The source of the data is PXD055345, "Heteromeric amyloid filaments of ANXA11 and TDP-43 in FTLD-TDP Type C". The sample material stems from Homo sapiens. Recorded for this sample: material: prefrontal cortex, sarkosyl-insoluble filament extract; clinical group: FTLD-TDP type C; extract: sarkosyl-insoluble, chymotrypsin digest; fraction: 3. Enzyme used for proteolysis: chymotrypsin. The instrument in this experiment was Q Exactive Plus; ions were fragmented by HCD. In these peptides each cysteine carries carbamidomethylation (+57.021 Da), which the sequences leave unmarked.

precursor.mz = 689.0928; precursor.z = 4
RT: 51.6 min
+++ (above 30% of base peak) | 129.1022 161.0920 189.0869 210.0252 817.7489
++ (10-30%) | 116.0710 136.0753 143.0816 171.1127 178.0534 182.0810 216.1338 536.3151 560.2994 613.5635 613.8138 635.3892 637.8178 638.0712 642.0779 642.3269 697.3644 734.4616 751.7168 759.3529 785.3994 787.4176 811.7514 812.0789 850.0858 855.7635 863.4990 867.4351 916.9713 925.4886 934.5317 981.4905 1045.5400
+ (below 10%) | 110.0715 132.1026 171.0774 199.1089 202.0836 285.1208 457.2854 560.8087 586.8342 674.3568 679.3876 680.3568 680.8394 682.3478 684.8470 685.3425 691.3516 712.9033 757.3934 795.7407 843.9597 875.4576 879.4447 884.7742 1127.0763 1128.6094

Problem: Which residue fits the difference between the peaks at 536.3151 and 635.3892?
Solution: The two peaks differ by 99.0741; this matches valine (V), residue mass 99.0684.

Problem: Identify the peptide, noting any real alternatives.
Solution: TSNPTYKEVCSEKTGHAEVVRVVY
Reliability: 99%

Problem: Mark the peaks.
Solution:
182.0810 → y1
536.3151 → y4
635.3892 → y5
734.4616 → y6
863.4990 → y7
934.5317 → y8
1128.6094 → y10
679.3876 → y12²⁺
787.4176 → y14²⁺
867.4351 → y15²⁺
916.9713 → y16²⁺
981.4905 → y17²⁺
1045.5400 → y18²⁺
697.3644 → y18³⁺
1127.0763 → y19²⁺
751.7168 → y19³⁺
785.3994 → y20³⁺
817.7489 → y21³⁺
613.5635 → y21⁴⁺
855.7635 → y22³⁺
642.0779 → y22⁴⁺
884.7742 → y23³⁺
189.0869 → b2
171.0774 → b2-H2O
285.1208 → b3-H2O
161.0920 → a2
171.1127 → internal PT-CO
199.1089 → internal PT
202.0836 → internal SN
110.0715 → immonium H
136.0753 → immonium Y
613.8138 → y21⁴⁺+i
642.3269 → y22⁴⁺+i